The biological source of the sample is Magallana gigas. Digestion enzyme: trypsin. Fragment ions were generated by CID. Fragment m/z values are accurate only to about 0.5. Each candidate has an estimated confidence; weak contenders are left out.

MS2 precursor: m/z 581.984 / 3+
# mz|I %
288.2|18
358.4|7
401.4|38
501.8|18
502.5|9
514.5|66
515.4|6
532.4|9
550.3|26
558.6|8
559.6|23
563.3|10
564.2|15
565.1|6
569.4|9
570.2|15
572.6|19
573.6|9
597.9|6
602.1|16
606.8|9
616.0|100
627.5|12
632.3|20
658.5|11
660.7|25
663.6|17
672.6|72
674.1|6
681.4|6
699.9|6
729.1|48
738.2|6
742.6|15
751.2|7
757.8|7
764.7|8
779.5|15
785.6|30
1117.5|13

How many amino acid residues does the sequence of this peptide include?
Peptide length = 14 residues.

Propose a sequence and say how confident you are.
LRFPDEDEDILLLR
Assignment confidence: high, 99%

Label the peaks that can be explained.
- y2, 288.2
- y3, 401.4
- b8++, 501.8
- y4, 514.5
- y4 isotope, 515.4
- b9-H2O++, 550.3
- y9++, 558.6
- b9++, 559.6
- y10++ or b10++, 616.0
- y5, 627.5
- b11-H2O++, 663.6
- b11++, 672.6
- b12++, 729.1
- y12++, 738.2
- y6, 742.6
- b13++, 785.6
- b9, 1117.5

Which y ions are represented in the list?
y2, y3, y4, y5, y6, y9 and y12.

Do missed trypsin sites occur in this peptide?
1 (after R2).

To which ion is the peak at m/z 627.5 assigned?
m/z 627.5: y5, the last 5 residues (ILLLR), charge 1+.

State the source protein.
Dynein axonemal heavy chain 7 (CGI_10012096, K1QKQ9), residues 1518 to 1531 (not unique: other genes encoding it, 4).